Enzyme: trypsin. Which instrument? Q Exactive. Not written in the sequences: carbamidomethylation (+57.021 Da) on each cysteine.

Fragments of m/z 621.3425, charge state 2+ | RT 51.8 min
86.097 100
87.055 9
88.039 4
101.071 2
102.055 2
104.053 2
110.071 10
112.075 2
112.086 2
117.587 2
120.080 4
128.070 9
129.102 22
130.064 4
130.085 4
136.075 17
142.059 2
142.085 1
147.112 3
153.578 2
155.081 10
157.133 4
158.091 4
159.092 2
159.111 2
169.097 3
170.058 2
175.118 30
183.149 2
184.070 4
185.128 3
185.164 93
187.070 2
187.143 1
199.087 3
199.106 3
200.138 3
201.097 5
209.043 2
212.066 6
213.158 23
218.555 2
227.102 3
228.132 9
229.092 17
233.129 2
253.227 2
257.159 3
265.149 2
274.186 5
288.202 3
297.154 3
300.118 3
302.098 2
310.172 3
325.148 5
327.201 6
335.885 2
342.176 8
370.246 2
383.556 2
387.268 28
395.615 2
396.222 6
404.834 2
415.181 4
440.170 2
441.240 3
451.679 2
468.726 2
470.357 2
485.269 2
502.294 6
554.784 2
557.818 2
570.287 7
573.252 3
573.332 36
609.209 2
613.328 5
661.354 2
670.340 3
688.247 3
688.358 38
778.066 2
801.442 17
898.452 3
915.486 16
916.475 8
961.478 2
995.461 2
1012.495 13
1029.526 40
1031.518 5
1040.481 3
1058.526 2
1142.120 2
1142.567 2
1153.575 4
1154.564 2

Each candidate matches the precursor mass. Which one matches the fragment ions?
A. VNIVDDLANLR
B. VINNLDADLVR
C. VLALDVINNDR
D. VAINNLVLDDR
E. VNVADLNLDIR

VINNLDADLVR, labeled B. How many b and y ions does each candidate match? 4 for A, 12 for B, 3 for C, 1 for D and 2 for E.

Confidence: 0.99
Labelled peaks: 86.097 imm. L/I, 185.164 a2, 1029.526 y9, 688.358 y6, 573.332 y5, 175.118 y1, 387.268 y3, 213.158 b2, 229.092 internal NN, 801.442 y7, 915.486 y8, 1012.495 y9-NH3, 228.132 internal IN, 87.055 imm. N, 342.176 internal INN, 327.201 b3, 502.294 y4, 274.186 y2, 201.097 internal NN-CO, 88.039 imm. D, 415.181 internal LDAD, 158.091 y1-NH3, 441.240 b4, 898.452 y8-NH3, 310.172 b3-NH3, 200.138 internal IN-CO, 257.159 y2-NH3, 187.070 internal DA, 302.098 internal DAD, 112.086 imm. R-NH3, 485.269 y4-NH3, 370.246 y3-NH3